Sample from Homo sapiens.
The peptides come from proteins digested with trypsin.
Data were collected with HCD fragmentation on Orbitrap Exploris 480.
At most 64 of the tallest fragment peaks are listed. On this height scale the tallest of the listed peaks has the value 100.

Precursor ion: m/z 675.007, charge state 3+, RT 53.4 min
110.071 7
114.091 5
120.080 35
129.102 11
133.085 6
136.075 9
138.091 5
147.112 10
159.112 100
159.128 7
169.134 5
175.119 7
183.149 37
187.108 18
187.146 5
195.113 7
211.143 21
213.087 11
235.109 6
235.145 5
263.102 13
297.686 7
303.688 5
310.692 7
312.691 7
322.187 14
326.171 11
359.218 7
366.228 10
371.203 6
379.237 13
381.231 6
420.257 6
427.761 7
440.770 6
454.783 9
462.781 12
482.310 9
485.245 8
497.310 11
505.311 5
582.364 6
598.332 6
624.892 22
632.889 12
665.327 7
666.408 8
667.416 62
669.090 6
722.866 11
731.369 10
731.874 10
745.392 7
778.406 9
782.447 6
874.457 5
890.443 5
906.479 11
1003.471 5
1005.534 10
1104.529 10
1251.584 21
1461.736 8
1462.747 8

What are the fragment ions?
147.112 → y1+ +K
371.203 → y3+ +HS
485.245 → y4+ +N
598.332 → y5+ +L
745.392 → y6+ +F
1003.471 → y8+ +EE
1104.529 → y9+ +T
1251.584 → y10+ +F
1461.736 → y12+ +PI
731.369 → y12++
187.108 → b2+ +SV
129.102 → y1-H2O+
722.866 → y12-NH3++
159.112 → a2+
326.171 → internal-DIP
110.071 → immonium H
120.080 → immonium F
731.874 → y12++ isotope
1462.747 → y12+ isotope

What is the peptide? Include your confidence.
* SVFDIPIFTEEFLNHSK 99%

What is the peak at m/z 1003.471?
The peak at m/z 1003.471 is y8+: the last 8 residues (EEFLNHSK), charge 1+.